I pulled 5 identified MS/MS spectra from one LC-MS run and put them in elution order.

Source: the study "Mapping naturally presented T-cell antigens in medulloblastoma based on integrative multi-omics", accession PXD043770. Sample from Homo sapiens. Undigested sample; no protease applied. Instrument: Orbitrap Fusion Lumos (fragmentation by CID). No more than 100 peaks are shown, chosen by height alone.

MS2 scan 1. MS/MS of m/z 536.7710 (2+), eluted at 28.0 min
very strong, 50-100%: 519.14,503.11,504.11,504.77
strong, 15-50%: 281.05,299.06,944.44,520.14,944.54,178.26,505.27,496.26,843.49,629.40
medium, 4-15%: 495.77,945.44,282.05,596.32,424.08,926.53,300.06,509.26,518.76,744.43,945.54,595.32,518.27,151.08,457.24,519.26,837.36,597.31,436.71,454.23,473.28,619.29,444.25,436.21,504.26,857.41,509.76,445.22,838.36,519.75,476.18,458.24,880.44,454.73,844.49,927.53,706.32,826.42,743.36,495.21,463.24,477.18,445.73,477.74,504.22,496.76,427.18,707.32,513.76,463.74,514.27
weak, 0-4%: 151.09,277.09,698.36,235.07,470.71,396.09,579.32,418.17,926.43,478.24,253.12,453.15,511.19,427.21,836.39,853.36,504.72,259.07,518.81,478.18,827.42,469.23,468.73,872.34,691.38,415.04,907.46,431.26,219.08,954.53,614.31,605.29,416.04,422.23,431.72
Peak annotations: 253.12 [y2 +SF]; 857.41 [y7]; 944.44 [y8 +S]; 431.26 [b4]; 691.38 [b6 +IM[Oxidation]]; 907.46 [b8 +ES]; 454.23 [b8²⁺]; 511.19 [y4-H2O]; 880.44 [y8-CH4SO]; 926.43 [y8-H2O]; 445.22 [b8-H2O²⁺]; 504.77 [p-CH4SO²⁺]; 445.73 [b8-H2O²⁺ isotope]; 454.73 [b8²⁺ isotope]; 505.27 [p-CH4SO²⁺ isotope]; 945.44 [y8 isotope]
Rank 1: KSSKIM[Oxidation]ESF (confidence 90%)

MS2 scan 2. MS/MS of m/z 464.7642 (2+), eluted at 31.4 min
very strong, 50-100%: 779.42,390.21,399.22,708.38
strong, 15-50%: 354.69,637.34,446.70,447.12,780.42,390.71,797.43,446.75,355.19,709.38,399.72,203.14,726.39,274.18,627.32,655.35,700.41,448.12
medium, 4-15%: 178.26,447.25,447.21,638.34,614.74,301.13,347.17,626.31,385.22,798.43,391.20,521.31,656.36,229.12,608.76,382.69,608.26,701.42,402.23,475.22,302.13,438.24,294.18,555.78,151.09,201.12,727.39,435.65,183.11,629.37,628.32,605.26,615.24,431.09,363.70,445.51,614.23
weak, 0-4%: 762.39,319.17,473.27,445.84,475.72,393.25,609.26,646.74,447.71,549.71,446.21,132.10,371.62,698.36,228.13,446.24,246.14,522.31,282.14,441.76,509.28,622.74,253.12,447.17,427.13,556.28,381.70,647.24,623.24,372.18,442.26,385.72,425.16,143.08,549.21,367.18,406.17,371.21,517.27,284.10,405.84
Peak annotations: 132.10 [y1 +L]; 203.14 [y2 +A]; 274.18 [y3 +A]; 402.23 [y4 +Q]; 473.27 [y5 +A]; 629.37 [y6 +R]; 700.41 [y7 +A]; 229.12 [b2 +EV]; 655.35 [b6]; 726.39 [b7 +A]; 363.70 [b7²⁺]; 797.43 [b8 +A]; 399.22 [b8²⁺]; 282.14 [b3-H2O]; 438.24 [b4-H2O]; 509.28 [b5-H2O]; 637.34 [b6-H2O]; 319.17 [b6-H2O²⁺]; 708.38 [b7-H2O]; 354.69 [b7-H2O²⁺]; 779.42 [b8-H2O]; 390.21 [b8-H2O²⁺]; 201.12 [a2]; 143.08 [int(AA)]; 355.19 [b7-H2O²⁺ isotope]; 390.71 [b8-H2O²⁺ isotope]; 399.72 [b8²⁺ isotope]; 638.34 [b6-H2O isotope]; 656.36 [b6 isotope]; 701.42 [y7 isotope]; 709.38 [b7-H2O isotope]; 727.39 [b7 isotope]; 780.42 [b8-H2O isotope]; 798.43 [b8 isotope]
Rank 1: EVARAQAAL (confidence 99%)

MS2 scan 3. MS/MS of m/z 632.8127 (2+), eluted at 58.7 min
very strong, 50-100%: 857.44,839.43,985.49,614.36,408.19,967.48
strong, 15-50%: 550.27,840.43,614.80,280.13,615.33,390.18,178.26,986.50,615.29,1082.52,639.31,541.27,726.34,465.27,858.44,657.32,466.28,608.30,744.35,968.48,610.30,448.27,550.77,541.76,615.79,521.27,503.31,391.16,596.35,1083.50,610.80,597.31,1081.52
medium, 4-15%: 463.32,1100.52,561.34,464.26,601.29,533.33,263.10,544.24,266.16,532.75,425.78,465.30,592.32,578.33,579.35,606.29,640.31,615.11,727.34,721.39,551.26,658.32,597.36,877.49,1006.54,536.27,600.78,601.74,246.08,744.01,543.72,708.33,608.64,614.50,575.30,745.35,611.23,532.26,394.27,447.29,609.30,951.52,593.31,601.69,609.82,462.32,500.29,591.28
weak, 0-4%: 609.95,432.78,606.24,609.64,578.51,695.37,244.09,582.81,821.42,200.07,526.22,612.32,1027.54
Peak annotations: 280.13 [y2 +NF]; 408.19 [y3 +Q]; 521.27 [y4 +I]; 608.30 [y5 +S]; 721.39 [y6 +L]; 877.49 [y7 +R]; 1006.54 [y8 +E]; 544.24 [b4]; 657.32 [b5 +L]; 744.35 [b6 +S]; 857.44 [b7 +I]; 985.49 [b8 +Q]; 550.27 [b9²⁺ +N]; 263.10 [y2-NH3]; 390.18 [y3-H2O]; 391.16 [y3-NH3]; 591.28 [y5-NH3]; 526.22 [b4-H2O]; 639.31 [b5-H2O]; 726.34 [b6-H2O]; 839.43 [b7-H2O]; 967.48 [b8-H2O]; 1081.52 [b9-H2O]; 1082.52 [b9-NH3]; 541.27 [b9-H2O²⁺]; 541.76 [b9-NH3²⁺]; 550.77 [b9²⁺ isotope]; 609.30 [y5 isotope]; 640.31 [b5-H2O isotope]; 658.32 [b5 isotope]; 727.34 [b6-H2O isotope]; 745.35 [b6 isotope]; 840.43 [b7-H2O isotope]; 858.44 [b7 isotope]; 968.48 [b8-H2O isotope]; 986.50 [b8 isotope]
Rank 1: EEERLSIQNF (confidence 99%)

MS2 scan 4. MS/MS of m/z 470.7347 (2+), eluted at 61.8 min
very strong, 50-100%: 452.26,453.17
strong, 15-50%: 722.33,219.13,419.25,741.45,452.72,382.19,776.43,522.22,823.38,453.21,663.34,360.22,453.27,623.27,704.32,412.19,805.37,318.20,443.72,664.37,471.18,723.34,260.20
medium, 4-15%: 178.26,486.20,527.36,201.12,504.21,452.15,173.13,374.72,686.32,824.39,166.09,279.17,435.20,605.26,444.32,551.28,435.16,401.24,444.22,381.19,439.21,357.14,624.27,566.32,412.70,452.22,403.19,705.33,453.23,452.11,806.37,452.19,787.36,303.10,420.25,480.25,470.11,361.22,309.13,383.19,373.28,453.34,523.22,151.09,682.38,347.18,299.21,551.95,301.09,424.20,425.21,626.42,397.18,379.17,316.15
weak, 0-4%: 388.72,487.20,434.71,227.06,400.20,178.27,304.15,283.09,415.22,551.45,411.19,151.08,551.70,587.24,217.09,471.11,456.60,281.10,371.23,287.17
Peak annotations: 219.13 [y2 +TV]; 318.20 [y3 +V]; 419.25 [y4 +T]; 566.32 [y5 +F]; 522.22 [b5]; 623.27 [b6 +T]; 722.33 [b7 +V]; 823.38 [b8 +T]; 201.12 [y2-H2O]; 401.24 [y4-H2O]; 357.14 [b4-H2O]; 504.21 [b5-H2O]; 605.26 [b6-H2O]; 704.32 [b7-H2O]; 805.37 [b8-H2O]; 420.25 [y4 isotope]; 523.22 [b5 isotope]; 624.27 [b6 isotope]; 705.33 [b7-H2O isotope]; 723.34 [b7 isotope]; 806.37 [b8-H2O isotope]; 824.39 [b8 isotope]
Rank 1: ESASFTVTV (confidence 99%)

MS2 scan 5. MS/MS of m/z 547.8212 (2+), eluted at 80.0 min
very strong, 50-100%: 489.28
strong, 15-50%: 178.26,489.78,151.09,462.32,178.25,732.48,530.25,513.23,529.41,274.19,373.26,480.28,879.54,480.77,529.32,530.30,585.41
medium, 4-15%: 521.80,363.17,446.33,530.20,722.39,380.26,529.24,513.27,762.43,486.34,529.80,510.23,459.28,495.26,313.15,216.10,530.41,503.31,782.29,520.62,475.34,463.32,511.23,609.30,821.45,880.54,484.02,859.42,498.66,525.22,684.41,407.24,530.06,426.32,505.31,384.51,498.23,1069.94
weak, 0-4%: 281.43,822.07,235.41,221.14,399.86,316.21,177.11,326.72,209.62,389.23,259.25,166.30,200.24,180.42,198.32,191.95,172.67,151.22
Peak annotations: 274.19 [y2 +RV]; 373.26 [y3 +V]; 486.34 [y4 +L]; 585.41 [y5 +V]; 732.48 [y6 +F]; 879.54 [y7 +F]; 216.10 [b2 +NT]; 363.17 [b3 +F]; 510.23 [b4 +F]; 609.30 [b5 +V]; 722.39 [b6 +L]; 821.45 [b7 +V]; 489.28 [b8²⁺ +R]; 480.28 [b8-H2O²⁺]; 495.26 [int(TFFV)]; 480.77 [b8-H2O²⁺ isotope]; 489.78 [b8²⁺ isotope]; 880.54 [y7 isotope]
Rank 1: NTFFVLVRV (confidence 99%)